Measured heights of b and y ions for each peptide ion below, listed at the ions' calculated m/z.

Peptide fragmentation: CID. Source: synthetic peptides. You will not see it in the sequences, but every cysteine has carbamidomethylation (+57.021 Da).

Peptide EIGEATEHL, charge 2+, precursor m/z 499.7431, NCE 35
243.134 (8) b2
269.161 (19) y2
300.155 (1) b3
350.169 (3) y6^2
378.680 (14) y7^2
398.203 (22) y3
429.198 (3) b4
434.196 (4) b8^2
435.222 (3) y8^2
570.288 (100) y5
699.331 (4) y6
756.352 (35) y7

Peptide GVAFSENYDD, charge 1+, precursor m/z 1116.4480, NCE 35
375.203 (1) b4
462.235 (1) b5
526.178 (6) y4
591.277 (13) b6
655.221 (9) y5
705.320 (14) b7
742.253 (41) y6
868.384 (86) b8
889.321 (63) y7
960.358 (49) y8
983.411 (100) b9

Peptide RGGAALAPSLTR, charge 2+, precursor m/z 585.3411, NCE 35
175.119 (14) y1
214.130 (2) b2
271.151 (2) b3
276.167 (5) y2
299.177 (3) b7^2
322.690 (2) y6^2
342.188 (6) b4
347.703 (1) b8^2
379.232 (2) y7^2
389.251 (5) y3
391.219 (2) b9^2
413.226 (10) b5
414.751 (2) y8^2
450.269 (2) y9^2
476.283 (4) y4
478.780 (4) y10^2
498.285 (18) b11^2
507.291 (1) y11^2
526.310 (35) b6
573.336 (37) y5
597.347 (100) b7
644.373 (27) y6
694.399 (3) b8
757.457 (21) y7
781.432 (32) b9
828.494 (17) y8
894.516 (46) b10
899.531 (6) y9
956.552 (18) y10
995.563 (54) b11
1013.574 (65) y11

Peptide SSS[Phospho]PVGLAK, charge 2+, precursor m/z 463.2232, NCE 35
147.113 (12) y1
175.071 (39) b2
218.150 (19) y2
244.166 (4) y5^2
292.692 (14) y6^2
331.234 (4) y3
342.070 (17) b3
376.191 (8) y7^2
388.255 (50) y4
419.707 (18) y8^2
439.122 (3) b4
487.324 (10) y5
538.191 (8) b5
584.377 (100) y6
708.296 (4) b7
751.375 (57) y7
779.333 (3) b8
838.407 (2) y8

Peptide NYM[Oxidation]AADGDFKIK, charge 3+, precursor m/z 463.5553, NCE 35
147.113 (6) y1
260.197 (5) y2
268.184 (9) y4^2
278.114 (8) b2
325.697 (4) y5^2
354.208 (20) y6^2
388.292 (20) y3
411.721 (8) y7^2
425.149 (10) b3
447.240 (17) y8^2
482.759 (31) y9^2
496.186 (4) b4
535.360 (9) y4
556.276 (100) y10^2
565.235 (9) b10^2
567.223 (5) b5
621.777 (16) b11^2
637.808 (28) y11^2
650.387 (5) y5
682.250 (3) b6
707.409 (3) y6
739.272 (1) b7
822.436 (3) y7
854.299 (2) b8

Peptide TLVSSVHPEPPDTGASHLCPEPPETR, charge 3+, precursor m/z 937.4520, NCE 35
276.167 (5) y2
475.751 (5) b9^2
488.271 (3) b5
493.224 (3) y8^2
524.277 (3) b10^2
572.803 (15) b11^2
587.340 (5) b6
599.315 (69) y5
618.296 (5) y10^2
661.812 (5) y11^2
680.841 (5) b13^2
697.330 (5) y12^2
724.399 (33) b7
725.841 (13) y13^2
728.357 (3) y6
744.870 (5) b15^2
776.365 (31) y14^2
821.452 (3) b8
825.410 (51) y7
833.878 (21) y15^2
856.916 (10) b17^2
882.404 (8) y16^2
913.458 (41) b18^2
930.931 (10) y17^2
950.494 (10) b9
985.441 (62) y8
993.473 (41) b19^2
995.452 (5) y18^2
1043.979 (100) y19^2
1098.525 (18) y9
1106.521 (62) b21^2
1112.508 (26) y20^2
1155.047 (5) b22^2
1162.042 (5) y21^2
1235.584 (3) y10
1249.074 (8) y23^2
1259.627 (21) b12
1268.095 (28) b24^2
1298.608 (5) y24^2
1322.616 (5) y11
1488.733 (10) b15
1551.722 (5) y14
1575.765 (3) b16

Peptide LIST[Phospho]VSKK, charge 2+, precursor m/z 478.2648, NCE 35
147.113 (2) y1
227.175 (30) b2
275.208 (2) y2
314.207 (4) b3
362.240 (14) y3
365.181 (11) y6^2
421.723 (10) y7^2
461.308 (20) y4
495.221 (1) b4
594.290 (2) b5
642.322 (4) y5
681.322 (2) b6
729.354 (100) y6
809.417 (3) b7
842.438 (3) y7

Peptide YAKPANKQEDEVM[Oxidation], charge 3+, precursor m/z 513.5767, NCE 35
166.053 (12) y1
235.108 (1) b2
265.122 (7) y2
363.203 (3) b3
504.719 (3) y8^2
573.283 (6) b10^2
588.764 (1) y10^2
638.234 (18) y5
645.336 (1) b6
652.811 (5) y11^2
687.338 (100) b12^2
688.330 (94) y12^2

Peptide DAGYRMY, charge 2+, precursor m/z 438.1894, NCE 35
182.081 (16) y1
187.071 (34) b2
244.093 (8) b3
313.122 (5) y2
316.647 (1) y4^2
345.157 (7) y5^2
347.652 (6) b6^2
380.676 (12) y6^2
407.156 (13) b4
469.223 (25) y3
563.257 (4) b5
632.286 (15) y4
689.308 (100) y5
694.298 (16) b6

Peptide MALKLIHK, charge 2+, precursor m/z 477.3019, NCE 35
147.113 (14) y1
203.085 (18) b2
284.172 (9) y2
316.169 (23) b3
376.263 (32) y6^2
397.256 (14) y3
404.249 (18) b7^2
411.782 (18) y7^2
444.264 (18) b4
510.340 (27) y4
557.348 (14) b5
638.435 (27) y5
670.432 (23) b6
751.519 (27) y6
807.491 (100) b7
822.556 (14) y7

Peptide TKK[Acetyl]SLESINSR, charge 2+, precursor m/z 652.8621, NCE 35
230.150 (14) b2
262.151 (4) y2
353.180 (2) y6^2
365.211 (2) b6^2
376.194 (13) y3
400.255 (31) b3
487.287 (8) b4
489.278 (7) y4
522.290 (6) b9^2
538.291 (11) y9^2
565.806 (2) b10^2
576.310 (42) y5
600.372 (14) b5
602.338 (13) y10^2
705.353 (37) y6
729.414 (14) b6
816.446 (3) b7
818.437 (26) y7
905.469 (100) y8
929.530 (8) b8
1043.573 (4) b9
1075.574 (98) y9
1130.605 (2) b10

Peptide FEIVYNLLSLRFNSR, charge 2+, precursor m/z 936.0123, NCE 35
277.118 (13) b2
376.194 (5) y3
390.202 (14) b3
489.271 (5) b4
523.262 (15) y4
553.327 (7) y9^2
610.349 (5) y10^2
652.334 (2) b5
674.885 (4) b11^2
679.363 (6) y5
691.881 (7) y11^2
741.415 (9) y12^2
748.419 (4) b12^2
766.377 (4) b6
792.448 (7) y6
797.957 (100) y13^2
805.440 (8) b13^2
848.956 (6) b14^2
862.478 (53) y14^2
879.461 (34) b7
992.545 (5) b8
1079.577 (2) b9
1105.648 (5) y9
1192.661 (2) b10
1219.691 (6) y10
1348.762 (17) b11
1382.754 (4) y11
1481.822 (2) y12
1495.831 (3) b12
1609.874 (5) b13
1696.906 (8) b14